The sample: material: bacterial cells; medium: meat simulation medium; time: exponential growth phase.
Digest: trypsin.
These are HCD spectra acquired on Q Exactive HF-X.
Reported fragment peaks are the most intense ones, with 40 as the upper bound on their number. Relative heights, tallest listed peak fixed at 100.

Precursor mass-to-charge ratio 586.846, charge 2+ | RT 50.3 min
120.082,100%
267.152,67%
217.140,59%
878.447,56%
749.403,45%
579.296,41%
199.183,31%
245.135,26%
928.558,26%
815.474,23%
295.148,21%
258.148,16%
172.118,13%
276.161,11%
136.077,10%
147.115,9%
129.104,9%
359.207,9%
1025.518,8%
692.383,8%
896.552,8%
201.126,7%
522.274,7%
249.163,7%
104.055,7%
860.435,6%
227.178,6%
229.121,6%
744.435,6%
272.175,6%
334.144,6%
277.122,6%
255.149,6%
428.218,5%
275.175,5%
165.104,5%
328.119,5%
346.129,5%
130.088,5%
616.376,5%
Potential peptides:
  MIIAQDLIQK (confidence 99%)
PTMs: none
Molecular formula: C52H93N13O15S
Matched intensity: 28%
Cleavages seen: 6 of 9
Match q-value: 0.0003
Protein match: GTP cyclohydrolase 1 type 2 homolog (KII88_06235, A0AB35G0B5)
Species: Leuconostoc gelidum
Observed mass: 1171.677 Da
Fragment assignments:
ion	m/z
M immonium	104.055
y1-H2O	129.104
y1-NH3	130.088
y1	147.115
a2	217.140
b2	245.135
y2-NH3	258.148
y2	275.175
internal IAQD	428.218
y5	616.376
y6	744.435
y7	815.474
y8	928.558
Probably mixed in: FFEGLGYSPR [z=2] - y2 272.175, b2 295.148, y3 359.207, y4 522.274, y5 579.296, y6 692.383, y7 749.403, y8 878.447, y9 1025.518